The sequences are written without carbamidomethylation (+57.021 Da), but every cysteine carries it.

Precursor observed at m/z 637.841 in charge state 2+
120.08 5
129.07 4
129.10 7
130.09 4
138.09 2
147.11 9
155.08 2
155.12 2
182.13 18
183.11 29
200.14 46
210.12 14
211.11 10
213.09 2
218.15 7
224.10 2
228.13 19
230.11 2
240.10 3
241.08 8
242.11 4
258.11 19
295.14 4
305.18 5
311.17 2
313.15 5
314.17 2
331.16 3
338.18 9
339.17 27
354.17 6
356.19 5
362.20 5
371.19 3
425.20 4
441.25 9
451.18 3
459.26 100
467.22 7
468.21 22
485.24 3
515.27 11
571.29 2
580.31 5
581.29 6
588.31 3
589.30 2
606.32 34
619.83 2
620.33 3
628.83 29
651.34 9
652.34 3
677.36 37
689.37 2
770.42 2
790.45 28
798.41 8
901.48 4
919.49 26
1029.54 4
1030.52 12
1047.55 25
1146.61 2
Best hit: QVQELAFPGSAK
Confidence in the match: 99%
Formula: C57H91N15O18; Calculated mass: 1273.6667 Da; Cleavages seen: 11 of 11; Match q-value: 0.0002; Precursor neutral mass: 1273.667 Da
Peak assignments: 120.08 -> Imm-F | 129.10 -> y1-H2O | 130.09 -> y1-NH3 | 147.11 -> y1 | 155.08 -> PG internal | 200.14 -> a2 | 210.12 -> b2-H2O | 211.11 -> b2-NH3 | 218.15 -> y2 | 224.10 -> PGS-H2O internal | 228.13 -> b2 | 230.11 -> QE-CO internal | 240.10 -> QE-H2O internal | 242.11 -> PGS internal | 258.11 -> QE internal | 305.18 -> y3 | 313.15 -> PGSA internal | 314.17 -> ELA internal | 338.18 -> b3-H2O | 339.17 -> b3-NH3 | 356.19 -> b3 | 362.20 -> y4 | 371.19 -> QEL internal | 441.25 -> y5-H2O | 459.26 -> y5 | 467.22 -> b4-H2O | 468.21 -> b4-NH3 | 485.24 -> b4 | 515.27 -> y10-H2O²⁺ | 580.31 -> b5-H2O | 581.29 -> b5-NH3 | 588.31 -> y6-H2O | 589.30 -> y6-NH3 | 606.32 -> y6 | 628.83 -> precursor-H2O²⁺ | 651.34 -> b6-H2O | 677.36 -> y7 | 790.45 -> y8 | 798.41 -> b7-H2O | 901.48 -> y9-H2O | 919.49 -> y9 | 1029.54 -> y10-H2O | 1030.52 -> y10-NH3 | 1047.55 -> y10 | 1146.61 -> y11

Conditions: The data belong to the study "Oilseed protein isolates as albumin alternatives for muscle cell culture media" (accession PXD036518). Conditions of this sample: organism: Glycine max; material: soybean protein isolate; extract: alkaline extraction, acid precipitation, soluble at pH 7.2, ultrafiltration 3 kDa. Proteins were digested with trypsin. Acquisition details: instrument Orbitrap Exploris 480, fragmentation HCD.